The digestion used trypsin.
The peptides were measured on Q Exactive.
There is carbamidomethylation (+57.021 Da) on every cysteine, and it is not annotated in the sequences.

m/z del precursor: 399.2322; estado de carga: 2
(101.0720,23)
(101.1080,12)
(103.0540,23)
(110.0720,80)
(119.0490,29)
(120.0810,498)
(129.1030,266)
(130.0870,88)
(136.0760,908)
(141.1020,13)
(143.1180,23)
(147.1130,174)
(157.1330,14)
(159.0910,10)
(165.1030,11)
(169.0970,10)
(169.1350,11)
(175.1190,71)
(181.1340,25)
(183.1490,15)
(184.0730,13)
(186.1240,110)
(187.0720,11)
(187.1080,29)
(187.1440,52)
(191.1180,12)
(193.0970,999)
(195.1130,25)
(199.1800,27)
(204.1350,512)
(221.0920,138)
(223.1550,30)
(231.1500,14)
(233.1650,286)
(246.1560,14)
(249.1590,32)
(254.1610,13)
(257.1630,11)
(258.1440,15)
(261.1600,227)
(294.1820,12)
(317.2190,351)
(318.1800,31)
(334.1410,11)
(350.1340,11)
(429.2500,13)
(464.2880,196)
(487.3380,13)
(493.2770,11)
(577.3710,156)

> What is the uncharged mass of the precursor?
796.450 Da, calculated as (m/z − 1.00728) × 2.

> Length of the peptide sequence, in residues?
Residues: 7.

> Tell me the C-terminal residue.
K, lysine.

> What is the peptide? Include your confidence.
1) GYLFLGK | near certain

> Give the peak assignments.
{"a2": 193.0970, "immonium Y": 136.0760, "y2": 204.1350, "immonium F": 120.0810, "y3": 317.2190, "internal LF-CO": 233.1650, "y1-H2O": 129.1030, "internal LF": 261.1600, "y4": 464.2880, "y1": 147.1130, "y5": 577.3710, "b2": 221.0920, "y2-H2O": 186.1240, "y1-NH3": 130.0870, "internal FLG": 318.1800, "y2-NH3": 187.1080, "immonium K": 101.1080}

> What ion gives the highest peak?
That's a2 at m/z 193.0970, in other words the first 2 residues (GY), charge 1+, minus CO.